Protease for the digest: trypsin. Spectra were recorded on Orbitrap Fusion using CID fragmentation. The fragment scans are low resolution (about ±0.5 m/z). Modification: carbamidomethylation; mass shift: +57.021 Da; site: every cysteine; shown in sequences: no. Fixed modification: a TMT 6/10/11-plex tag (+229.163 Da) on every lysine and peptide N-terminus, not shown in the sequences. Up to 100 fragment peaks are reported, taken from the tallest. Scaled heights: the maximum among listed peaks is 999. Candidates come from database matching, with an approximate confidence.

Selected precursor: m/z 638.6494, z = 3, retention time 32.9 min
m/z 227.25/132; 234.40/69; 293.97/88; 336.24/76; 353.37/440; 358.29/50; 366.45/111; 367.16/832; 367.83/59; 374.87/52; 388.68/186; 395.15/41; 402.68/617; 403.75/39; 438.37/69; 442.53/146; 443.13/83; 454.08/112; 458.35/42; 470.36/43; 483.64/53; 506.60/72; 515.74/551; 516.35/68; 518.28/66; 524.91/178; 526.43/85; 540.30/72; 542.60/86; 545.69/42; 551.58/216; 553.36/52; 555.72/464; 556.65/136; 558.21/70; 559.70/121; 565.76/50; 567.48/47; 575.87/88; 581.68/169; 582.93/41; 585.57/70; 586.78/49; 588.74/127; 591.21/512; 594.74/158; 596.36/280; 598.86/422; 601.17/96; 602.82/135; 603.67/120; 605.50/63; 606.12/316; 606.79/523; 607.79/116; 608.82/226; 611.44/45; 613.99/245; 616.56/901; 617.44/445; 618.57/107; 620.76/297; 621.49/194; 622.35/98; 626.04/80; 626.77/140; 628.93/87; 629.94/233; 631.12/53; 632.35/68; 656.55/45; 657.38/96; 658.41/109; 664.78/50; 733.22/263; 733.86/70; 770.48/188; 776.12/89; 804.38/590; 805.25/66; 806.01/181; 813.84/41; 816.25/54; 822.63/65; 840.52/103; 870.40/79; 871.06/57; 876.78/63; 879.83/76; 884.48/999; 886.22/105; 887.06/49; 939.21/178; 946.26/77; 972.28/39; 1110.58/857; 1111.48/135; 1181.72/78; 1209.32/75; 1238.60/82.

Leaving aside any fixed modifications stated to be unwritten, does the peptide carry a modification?
None to report.

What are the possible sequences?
{"HSAAHAPEPEGPEAER": 0.99}

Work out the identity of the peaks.
367.16: b1 or b5++
402.68: b6++
443.13: y8++
454.08: b2
515.74: b8++
555.72: y10++
591.21: y11++
596.36: b4
601.17: y5
628.93: b10++
657.38: b11++
658.41: y6
733.22: b5
770.48: b13++
804.38: b6
805.25: b6 13C
806.01: b14++
870.40: b15++
884.48: y8
1110.58: y10
1111.48: y10 13C
1181.72: y11
1238.60: b10-H2O